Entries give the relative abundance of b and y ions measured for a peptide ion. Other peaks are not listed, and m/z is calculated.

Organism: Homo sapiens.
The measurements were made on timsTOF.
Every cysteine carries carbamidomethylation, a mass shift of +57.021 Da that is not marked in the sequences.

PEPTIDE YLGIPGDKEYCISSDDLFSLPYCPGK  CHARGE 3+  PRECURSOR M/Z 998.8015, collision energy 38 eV
277.155	23	b2+
301.187	46	y3+
334.176	53	b3+
447.260	54	b4+
461.218	16	y4+
624.281	35	y5+
716.361	27	b7+
721.334	58	y6+
748.858	43	b13++
834.418	7	y7+
907.401	66	b16++
921.450	57	y8+
1037.477	100	b18++
1068.518	35	y9+
1080.993	32	b19++
1137.535	48	b20++
1197.535	23	y20++
1274.572	14	y22++
1296.593	32	b11+
1347.609	7	b23++
1409.677	18	b12+
1498.688	7	y13+

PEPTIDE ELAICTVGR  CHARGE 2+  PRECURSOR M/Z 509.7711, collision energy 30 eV
232.140	52	y2+
314.171	51	b3+
331.209	45	y3+
432.257	33	y4+
592.287	100	y5+
705.371	43	y6+
776.408	49	y7+
889.492	31	y8+

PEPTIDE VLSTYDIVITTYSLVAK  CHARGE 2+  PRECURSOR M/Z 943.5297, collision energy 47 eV
317.218	61	y3+
517.334	62	y5+
679.330	49	b6+
680.398	44	y6+
792.414	38	b7+
882.493	29	y8+
891.482	32	b8+
995.577	100	y9+
1094.646	73	y10+
1207.730	54	y11+